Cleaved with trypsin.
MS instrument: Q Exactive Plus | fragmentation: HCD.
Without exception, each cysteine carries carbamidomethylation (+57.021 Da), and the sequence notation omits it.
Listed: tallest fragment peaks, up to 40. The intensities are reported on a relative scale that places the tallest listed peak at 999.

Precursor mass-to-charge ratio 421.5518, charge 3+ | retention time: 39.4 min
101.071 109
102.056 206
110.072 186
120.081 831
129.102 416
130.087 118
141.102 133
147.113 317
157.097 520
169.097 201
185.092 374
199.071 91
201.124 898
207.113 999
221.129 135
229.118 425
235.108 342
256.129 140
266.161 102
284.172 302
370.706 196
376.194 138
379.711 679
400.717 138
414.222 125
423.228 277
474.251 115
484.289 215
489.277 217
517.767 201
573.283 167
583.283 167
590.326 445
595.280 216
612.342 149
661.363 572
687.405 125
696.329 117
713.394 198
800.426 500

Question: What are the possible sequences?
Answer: VESFSTQSIHK
Confidence in the match: secure, 99%
Alternatives: none

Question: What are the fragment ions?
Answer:
- imm. Q, 101.071
- imm. E, 102.056
- imm. H, 110.072
- imm. F, 120.081
- y1-H2O, 129.102
- y1-NH3, 130.087
- y1, 147.113
- a2, 201.124
- int. SF-CO, 207.113
- b2, 229.118
- int. SF, 235.108
- y2-H2O, 266.161
- y2, 284.172
- y7²⁺, 400.717
- y8²⁺, 474.251
- y4, 484.289
- y9²⁺, 517.767
- y10-H2O²⁺, 573.283
- y5, 612.342
- y6, 713.394
- y7, 800.426

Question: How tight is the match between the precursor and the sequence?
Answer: A theoretical m/z of 421.5507 puts the error at +2.6 ppm.

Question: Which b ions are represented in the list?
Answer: b2.

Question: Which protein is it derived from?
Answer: Del-9 (WBGene00095216, A0A2A6CTU1, Pristionchus pacificus), residues 983 to 993.

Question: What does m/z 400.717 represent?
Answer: m/z 400.717 corresponds to y7²⁺, i.e. the last 7 residues (STQSIHK), charge 2+.